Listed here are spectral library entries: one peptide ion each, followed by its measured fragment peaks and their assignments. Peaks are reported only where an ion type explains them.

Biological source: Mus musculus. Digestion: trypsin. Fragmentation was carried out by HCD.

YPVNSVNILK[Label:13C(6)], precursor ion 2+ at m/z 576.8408
[135.122, 427] <y1-H2O>
[136.076, 1000] <imm(Y)>
[136.106, 250] <y1-NH3>
[153.133, 498] <y1>
[233.128, 508] <a2>
[261.123, 424] <b2>
[266.216, 251] <y2>
[301.151, 118] <int VNS>
[311.171, 184] <int PVN>
[415.194, 124] <int NSVN>
[493.344, 178] <y4>
[495.307, 602] <y9^2>
[592.411, 100] <y5>
[611.315, 97] <int PVNSVN>
[679.444, 218] <y6>
[774.376, 139] <b7>
[793.487, 904] <y7>
[892.555, 510] <y8>
[989.606, 151] <y9>
Conf.: 99%

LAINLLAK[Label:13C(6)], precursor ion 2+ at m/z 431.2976
[135.122, 141] <y1-H2O>
[136.106, 72] <y1-NH3>
[153.133, 150] <y1>
[157.134, 1000] <a2>
[185.129, 478] <b2>
[199.180, 29] <int LL-CO>
[200.139, 122] <int IN-CO>
[206.159, 47] <y2-H2O>
[224.170, 276] <y2>
[227.175, 42] <int LL>
[228.134, 428] <int IN>
[298.213, 46] <b3>
[299.171, 289] <int AIN>
[337.254, 267] <y3>
[341.218, 546] <int INL>
[384.260, 85] <a4>
[395.228, 62] <b4-NH3>
[412.256, 410] <b4>
[450.338, 151] <y4>
[454.302, 66] <int INLL>
[497.346, 45] <a5>
[508.313, 40] <b5-NH3>
[525.340, 94] <b5>
[547.354, 54] <y5-NH3>
[564.381, 376] <y5>
[677.465, 625] <y6>
[748.502, 509] <y7>
Conf.: 99%

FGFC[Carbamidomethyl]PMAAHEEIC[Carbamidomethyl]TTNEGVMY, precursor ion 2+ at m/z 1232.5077
[104.053, 517] <imm(M)>
[110.072, 85] <imm(H)>
[120.081, 1000] <imm(F)>
[133.043, 495] <imm(C(cam))>
[182.081, 217] <y1>
[205.097, 224] <b2>
[283.102, 277] <int NEG-H2O>
[286.139, 198] <int EGV>
[288.137, 71] <int GVM>
[300.136, 153] <int PMA>
[301.113, 680] <int NEG>
[313.121, 795] <y2>
[352.165, 427] <b3>
[365.126, 277] <int GFC[Carbamidomethyl]>
[400.182, 268] <int NEGV>
[402.160, 204] <int TNEG>
[484.201, 352] <a4>
[512.195, 375] <b4>
[882.369, 75] <b8>
[998.401, 144] <b17^2>
[1019.419, 196] <b9>
[1026.914, 71] <b18^2>
[1148.465, 154] <b10>
[1277.502, 266] <b11>
[1390.586, 364] <b12>
[1550.612, 84] <b13>
[1752.702, 72] <b15>
Conf.: 99%